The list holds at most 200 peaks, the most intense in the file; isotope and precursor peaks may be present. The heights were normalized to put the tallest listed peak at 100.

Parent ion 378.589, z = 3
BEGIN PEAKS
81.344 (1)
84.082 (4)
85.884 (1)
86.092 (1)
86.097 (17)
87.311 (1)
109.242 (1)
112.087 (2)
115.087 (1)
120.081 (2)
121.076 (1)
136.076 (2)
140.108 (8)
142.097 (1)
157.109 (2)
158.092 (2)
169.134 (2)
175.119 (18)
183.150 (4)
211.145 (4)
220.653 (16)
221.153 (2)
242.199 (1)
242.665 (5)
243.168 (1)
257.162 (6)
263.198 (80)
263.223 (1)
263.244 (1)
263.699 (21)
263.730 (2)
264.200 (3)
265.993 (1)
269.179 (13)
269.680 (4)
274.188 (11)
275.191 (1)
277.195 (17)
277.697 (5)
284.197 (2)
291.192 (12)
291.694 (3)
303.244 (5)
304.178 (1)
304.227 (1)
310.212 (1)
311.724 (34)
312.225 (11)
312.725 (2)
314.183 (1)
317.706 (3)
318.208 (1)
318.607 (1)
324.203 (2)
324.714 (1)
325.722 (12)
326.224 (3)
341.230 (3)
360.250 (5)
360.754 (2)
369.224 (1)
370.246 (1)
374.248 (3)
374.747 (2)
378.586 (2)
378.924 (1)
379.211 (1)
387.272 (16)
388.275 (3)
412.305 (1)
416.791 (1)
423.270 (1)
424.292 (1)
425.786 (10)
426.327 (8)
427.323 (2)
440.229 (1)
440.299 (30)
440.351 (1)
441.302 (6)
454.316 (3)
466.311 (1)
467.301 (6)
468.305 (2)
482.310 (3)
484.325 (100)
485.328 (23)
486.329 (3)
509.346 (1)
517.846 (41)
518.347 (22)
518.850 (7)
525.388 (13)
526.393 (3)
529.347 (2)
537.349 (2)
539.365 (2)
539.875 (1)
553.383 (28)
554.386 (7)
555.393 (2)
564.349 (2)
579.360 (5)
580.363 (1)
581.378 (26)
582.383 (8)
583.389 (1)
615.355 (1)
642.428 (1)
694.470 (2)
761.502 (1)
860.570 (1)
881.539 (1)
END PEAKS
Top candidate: VK(+56.03)RLPPIVR (confidence 90%)
Mods: propionylation on K2 | Chemical formula: C53H96N16O11 | Calculated mass: 1132.7444 Da | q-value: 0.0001 | Source protein: Spermine synthase (SMS, P52788) | Position in protein: 108-116 | Taxon: Homo sapiens | Neutral mass: 1132.745 Da
Matched peaks: Imm-L/I (86.097); Imm-R-NH3 (112.087); y1-H2O (157.109); y1-NH3 (158.092); y1 (175.119); internal LP-CO (183.150); internal LP (211.145); b3²⁺ (220.653); b3²⁺ isotope (221.153); y4²⁺ (242.665); y4²⁺ isotope (243.168); y2-NH3 (257.162); y2 (274.188); y2 isotope (275.191); b4²⁺ (277.195); b4²⁺ isotope (277.697); b2 (284.197); y5²⁺ (291.192); y5²⁺ isotope (291.694); internal PIV (310.212); b5²⁺ (325.722); b5²⁺ isotope (326.224); internal K(+56.03)R (341.230); y3-NH3 (370.246); b6²⁺ (374.248); b6²⁺ isotope (374.747); y3 (387.272); y3 isotope (388.275); a3 (412.305); b3-NH3 (423.270); y7²⁺ (425.786); b3 (440.299); b3 isotope (441.302); internal K(+56.03)RL (454.316); y4-NH3 (467.301); y4-NH3 isotope (468.305); y4 (484.325); y4 isotope (485.328); y4 2nd isotope (486.329); y8²⁺ (517.846); y8²⁺ isotope (518.347); y8²⁺ 2nd isotope (518.850); a4 (525.388); a4 isotope (526.393); b4 (553.383); b4 isotope (554.386); b4 2nd isotope (555.393); y5-NH3 (564.349); y5 (581.378); y5 isotope (582.383); y5 2nd isotope (583.389); b7 (860.570)

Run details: The biological material was derived from Homo sapiens. Sample conditions: strain: U2OS; material: cells (histone gel bands from total extract). The protease here was trypsin. Spectra were recorded on Q Exactive HF using HCD fragmentation.